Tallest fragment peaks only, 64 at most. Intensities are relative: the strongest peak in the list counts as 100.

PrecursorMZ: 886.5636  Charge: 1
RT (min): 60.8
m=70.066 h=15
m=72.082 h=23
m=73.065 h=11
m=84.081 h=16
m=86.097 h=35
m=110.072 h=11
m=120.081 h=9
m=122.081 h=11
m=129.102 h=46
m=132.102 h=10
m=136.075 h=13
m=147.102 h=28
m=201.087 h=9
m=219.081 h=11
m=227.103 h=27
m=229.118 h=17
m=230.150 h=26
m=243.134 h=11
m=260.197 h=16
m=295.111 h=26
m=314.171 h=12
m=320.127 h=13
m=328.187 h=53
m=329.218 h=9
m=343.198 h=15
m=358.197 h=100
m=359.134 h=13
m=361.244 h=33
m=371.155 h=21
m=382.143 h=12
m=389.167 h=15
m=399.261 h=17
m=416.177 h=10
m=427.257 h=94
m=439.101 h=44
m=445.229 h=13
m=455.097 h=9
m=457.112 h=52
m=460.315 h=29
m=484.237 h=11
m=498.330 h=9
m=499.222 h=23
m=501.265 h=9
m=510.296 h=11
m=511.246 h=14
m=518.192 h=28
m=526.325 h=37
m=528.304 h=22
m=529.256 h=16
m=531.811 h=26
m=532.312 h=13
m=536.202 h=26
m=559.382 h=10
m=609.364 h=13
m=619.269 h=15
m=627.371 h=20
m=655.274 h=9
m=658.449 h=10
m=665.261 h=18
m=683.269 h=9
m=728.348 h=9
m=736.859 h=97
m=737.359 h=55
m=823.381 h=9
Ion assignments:
y1: 132.102
y2: 260.197
y3: 361.244
y4: 460.315
y5: 559.382
y6: 658.449
b2: 229.118
b3: 328.187
b4: 427.257
b5: 526.325
b6: 627.371
b6-H2O: 609.364
a4: 399.261
a5: 498.330
VTK internal: 329.218
imm. V: 72.082
imm. K-NH3: 84.081
imm. L/I: 86.097
Proposed peptides:
- VEVVVTKL 99%
PTMs: none | Formula: C41H75N9O12 | Mass error: +3.2 ppm | Share of listed intensity explained: 31% | Protein match: Lymphocyte antigen 75 (LY75, O60449) | Taxon: Homo sapiens | Neutral mass: 885.556 Da

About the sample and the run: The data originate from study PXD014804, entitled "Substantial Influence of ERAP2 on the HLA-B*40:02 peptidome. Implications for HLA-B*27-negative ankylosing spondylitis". The specimen is from Homo sapiens. Recorded for this sample: strain: HMy2.C1R transfected with HLA-B*40:02; material: B lymphoblastoid cells; extract: HLA class I-bound peptides (W6/32 immunoaffinity, acid elution). Keep in mind that nobody digested this sample with a protease before measuring it. How were the spectra acquired? On Q Exactive, using HCD.